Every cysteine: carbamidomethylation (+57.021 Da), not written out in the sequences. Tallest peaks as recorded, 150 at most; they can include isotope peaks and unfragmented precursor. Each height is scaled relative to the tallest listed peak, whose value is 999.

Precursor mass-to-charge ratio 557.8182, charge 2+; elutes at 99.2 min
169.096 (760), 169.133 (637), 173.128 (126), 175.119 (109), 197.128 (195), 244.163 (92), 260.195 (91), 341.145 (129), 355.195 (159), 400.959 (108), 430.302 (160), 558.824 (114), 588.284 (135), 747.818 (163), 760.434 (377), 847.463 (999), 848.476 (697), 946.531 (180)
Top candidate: APVSGAAMGLIK
How sure: fairly confident, 90%
Theoretical neutral mass: 1113.6216 Da
Bond coverage: 5 of 11
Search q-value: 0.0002
Order not fixed by the main ion series: A1-P2, G5-M8, G9-L10, I11-K12
Peaks accounted for:
847.463 y9
169.096 b2
169.133 PV-CO internal
760.434 y8
197.128 PV internal
946.531 y10
430.302 y4
355.195 b4
260.195 y2

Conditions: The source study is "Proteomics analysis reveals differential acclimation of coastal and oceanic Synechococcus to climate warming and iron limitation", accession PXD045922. Cells filtered onto 0.2 µm filters, proteins extracted in HEPES buffer and digested with trypsin on magnetic beads; nano reverse-phase C18 LC with 220 min gradient on Q Exactive, data-dependent top-15 MS/MS; spectral counting. Recorded for this sample: organism: Synechococcus sp; material: cells; medium: Aquil synthetic seawater. The sample was digested using trypsin. Mass spectrometer used: Q Exactive.